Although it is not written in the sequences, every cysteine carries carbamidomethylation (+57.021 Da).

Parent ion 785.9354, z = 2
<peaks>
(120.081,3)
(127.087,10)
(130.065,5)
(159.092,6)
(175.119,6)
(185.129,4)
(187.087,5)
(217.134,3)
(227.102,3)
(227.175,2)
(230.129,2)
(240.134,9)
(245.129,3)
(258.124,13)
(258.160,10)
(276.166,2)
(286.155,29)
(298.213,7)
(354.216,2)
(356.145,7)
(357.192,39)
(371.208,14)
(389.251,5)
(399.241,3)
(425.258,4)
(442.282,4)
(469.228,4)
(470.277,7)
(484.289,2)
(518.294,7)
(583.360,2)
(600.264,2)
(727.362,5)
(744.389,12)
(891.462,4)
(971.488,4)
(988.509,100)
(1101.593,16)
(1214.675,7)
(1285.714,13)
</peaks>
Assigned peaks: y1 at 175.12, y2 at 276.17, y3 at 389.25, y4 at 518.29, y6 at 744.39, y7 at 891.46, y8 at 988.51, y9 at 1101.59, y10 at 1214.68, y11 at 1285.71, b2 at 286.16, b3 at 357.19, b4 at 470.28, b5 at 583.36, y6-NH3 at 727.36, y8-NH3 at 971.49, a2 at 258.16, a4 at 442.28, int AL at 185.13, int PF-CO at 217.13, int PE at 227.10, int LL at 227.18, int WA-CO at 230.13, int PF at 245.13, int WA at 258.12, int ALL at 298.21, int PEE at 356.15, int WAL at 371.21, int PEEL at 469.23, int WALL at 484.29, int PFPEE at 600.26, imm. F at 120.08, imm. W at 159.09
Proposed peptide: VWALLPFPEELTR
Confidence: 99%
Molecular formula: C76H115N17O19
Monoisotopic mass: 1569.8555 Da
Mass error: +0.5 ppm
Matched intensity: 90%

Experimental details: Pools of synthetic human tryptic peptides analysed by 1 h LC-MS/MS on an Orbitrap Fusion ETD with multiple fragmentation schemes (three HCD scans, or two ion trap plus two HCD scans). Experimental condition: run type: standard. Fragmentation by HCD. The peptides are synthetic standards.